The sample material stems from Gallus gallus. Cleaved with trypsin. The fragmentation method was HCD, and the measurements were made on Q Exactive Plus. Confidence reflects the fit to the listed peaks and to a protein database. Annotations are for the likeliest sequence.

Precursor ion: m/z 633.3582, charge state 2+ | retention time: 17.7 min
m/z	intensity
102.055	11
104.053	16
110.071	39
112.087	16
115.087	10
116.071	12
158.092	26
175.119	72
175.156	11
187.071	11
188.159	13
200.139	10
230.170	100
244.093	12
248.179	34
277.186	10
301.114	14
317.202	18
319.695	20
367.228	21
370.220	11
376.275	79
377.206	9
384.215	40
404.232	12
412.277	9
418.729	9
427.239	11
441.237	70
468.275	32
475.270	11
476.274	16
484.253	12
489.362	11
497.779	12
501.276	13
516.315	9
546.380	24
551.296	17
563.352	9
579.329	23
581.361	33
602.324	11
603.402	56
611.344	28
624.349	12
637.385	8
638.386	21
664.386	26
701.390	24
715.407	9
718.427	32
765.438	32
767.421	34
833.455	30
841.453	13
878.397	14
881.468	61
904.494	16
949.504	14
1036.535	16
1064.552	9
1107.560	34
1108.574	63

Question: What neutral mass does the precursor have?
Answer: Taking the proton mass 1.00728 off the m/z and then multiplying by 2 gives 1264.702 Da.

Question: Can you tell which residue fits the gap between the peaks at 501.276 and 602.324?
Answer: Gap of 101.048 observed, consistent with residue mass 101.048 for threonine (T).

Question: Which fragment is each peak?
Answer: 175.119 (y1), 501.276 (y5), 602.324 (y6), 715.407 (y7), 949.504 (y9), 317.202 (b1), 404.232 (b2), 551.296 (b3), 664.386 (b4), 765.438 (b5), 158.092 (y1-NH3), 484.253 (y5-NH3), 624.349 (parent-H2O++), 112.087 (Imm-R-NH3), 230.170 (whole tag)

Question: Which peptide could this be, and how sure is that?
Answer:
* (+229.16)-SSFITPATGR	confident

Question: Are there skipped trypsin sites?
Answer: Zero.

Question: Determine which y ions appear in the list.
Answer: y1, y5, y6, y7 and y9.